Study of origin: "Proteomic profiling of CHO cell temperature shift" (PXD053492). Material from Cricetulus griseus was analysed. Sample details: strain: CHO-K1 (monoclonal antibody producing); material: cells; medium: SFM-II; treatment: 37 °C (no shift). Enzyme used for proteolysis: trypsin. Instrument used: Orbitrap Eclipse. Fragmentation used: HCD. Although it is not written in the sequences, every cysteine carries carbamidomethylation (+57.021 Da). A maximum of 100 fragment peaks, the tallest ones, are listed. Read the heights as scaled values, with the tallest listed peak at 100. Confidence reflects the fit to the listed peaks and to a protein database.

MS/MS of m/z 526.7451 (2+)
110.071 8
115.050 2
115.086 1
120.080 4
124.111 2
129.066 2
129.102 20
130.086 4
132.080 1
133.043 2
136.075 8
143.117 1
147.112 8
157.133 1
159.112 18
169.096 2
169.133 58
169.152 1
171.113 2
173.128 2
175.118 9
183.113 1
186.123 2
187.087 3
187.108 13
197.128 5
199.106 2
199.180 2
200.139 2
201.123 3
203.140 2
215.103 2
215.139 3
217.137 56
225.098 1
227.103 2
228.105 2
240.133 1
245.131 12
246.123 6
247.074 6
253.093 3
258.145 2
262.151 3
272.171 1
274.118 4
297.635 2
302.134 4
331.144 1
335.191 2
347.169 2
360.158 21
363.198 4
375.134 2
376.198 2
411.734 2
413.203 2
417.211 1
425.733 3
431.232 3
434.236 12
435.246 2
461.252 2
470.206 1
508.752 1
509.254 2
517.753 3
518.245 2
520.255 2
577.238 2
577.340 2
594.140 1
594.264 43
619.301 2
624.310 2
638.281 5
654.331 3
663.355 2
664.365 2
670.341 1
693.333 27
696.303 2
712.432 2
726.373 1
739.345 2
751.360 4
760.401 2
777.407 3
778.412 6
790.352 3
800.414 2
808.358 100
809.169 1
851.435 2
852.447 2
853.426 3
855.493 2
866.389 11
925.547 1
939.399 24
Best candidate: LMDVCATSR [very high]
Theoretical neutral mass: 1051.4791 Da | Precursor error: -3.2 ppm | Intensity explained: 55% | Order taken from the database: none
Peak labels: 808.358: y7, 217.137: a2, 594.264: y5, 693.333: y6, 939.399: y8, 360.158: b3, 187.108: internal-DV-CO, 245.131: b2, 434.236: y4, 175.118: y1, 247.074: internal-MD, 363.198: y3, 262.151: y2, 790.352: y7-H2O, 297.635: y5^2, 375.134: internal-DVC, 133.043: imm(C(cam)), 347.169: y6^2, 577.238: y5-NH3, 215.103: internal-DV, 417.211: y4-NH3, 331.144: internal-VCA, 470.206: y8^2